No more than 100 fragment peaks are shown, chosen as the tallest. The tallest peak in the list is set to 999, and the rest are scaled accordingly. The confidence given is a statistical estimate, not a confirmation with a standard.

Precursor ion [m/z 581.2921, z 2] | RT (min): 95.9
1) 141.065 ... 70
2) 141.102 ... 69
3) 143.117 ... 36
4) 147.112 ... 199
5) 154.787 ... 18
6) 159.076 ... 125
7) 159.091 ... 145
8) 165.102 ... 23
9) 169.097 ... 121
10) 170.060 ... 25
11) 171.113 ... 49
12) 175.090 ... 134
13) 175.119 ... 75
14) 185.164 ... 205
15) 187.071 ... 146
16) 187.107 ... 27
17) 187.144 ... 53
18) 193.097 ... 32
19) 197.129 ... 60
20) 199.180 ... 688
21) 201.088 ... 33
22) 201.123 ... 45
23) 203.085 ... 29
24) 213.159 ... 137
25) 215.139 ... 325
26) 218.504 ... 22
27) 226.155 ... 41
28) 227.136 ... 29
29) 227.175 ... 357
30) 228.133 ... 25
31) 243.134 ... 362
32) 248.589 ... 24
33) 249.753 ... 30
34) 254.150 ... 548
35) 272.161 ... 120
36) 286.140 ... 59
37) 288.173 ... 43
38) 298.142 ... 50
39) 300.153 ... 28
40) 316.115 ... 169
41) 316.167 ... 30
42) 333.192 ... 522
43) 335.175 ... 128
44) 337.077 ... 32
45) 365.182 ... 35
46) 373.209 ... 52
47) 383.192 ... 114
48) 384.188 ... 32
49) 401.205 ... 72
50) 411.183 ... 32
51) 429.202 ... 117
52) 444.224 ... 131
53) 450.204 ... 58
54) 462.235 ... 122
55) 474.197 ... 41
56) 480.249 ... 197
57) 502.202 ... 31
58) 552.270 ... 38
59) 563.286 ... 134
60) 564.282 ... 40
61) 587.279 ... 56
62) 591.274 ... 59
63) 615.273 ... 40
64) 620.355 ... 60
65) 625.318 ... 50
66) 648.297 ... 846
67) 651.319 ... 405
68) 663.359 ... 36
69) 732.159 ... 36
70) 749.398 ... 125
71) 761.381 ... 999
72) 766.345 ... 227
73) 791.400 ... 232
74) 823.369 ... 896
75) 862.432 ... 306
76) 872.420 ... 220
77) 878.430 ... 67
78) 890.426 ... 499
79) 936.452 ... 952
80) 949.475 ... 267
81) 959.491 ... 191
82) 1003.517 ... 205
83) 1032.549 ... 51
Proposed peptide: GTLELGEEWK
Est. probability: 99%
Mods: none
Chemical formula: C52H80N12O18
Calculated mass: 1160.5714 Da
Share of listed intensity explained: 40%
Source protein: Putative sun protein (sun, Q6MNX6)
Location: 123-132
Neutral mass: 1160.570 Da
Order not fixed by the main ion series: G1-T2
Peak annotations:
y1 +K	147.112
y2 +W	333.192
y3 +E	462.235
y4 +E	591.274
y5 +G	648.297
y6 +L	761.381
y7 +E	890.426
y8 +L	1003.517
b2 +GT	159.076
b3 +L	272.161
b4 +E	401.205
y2-NH3	316.167
y3-H2O	444.224
y7-H2O	872.420
b2-H2O	141.065
b3-H2O	254.150
b4-H2O	383.192
a4	373.209
internal ELG	300.153
internal GEE	316.115
internal ELGE	429.202
immonium W	159.091

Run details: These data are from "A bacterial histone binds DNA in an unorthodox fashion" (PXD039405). Digestion enzyme: trypsin. MS/MS fragmentation: HCD.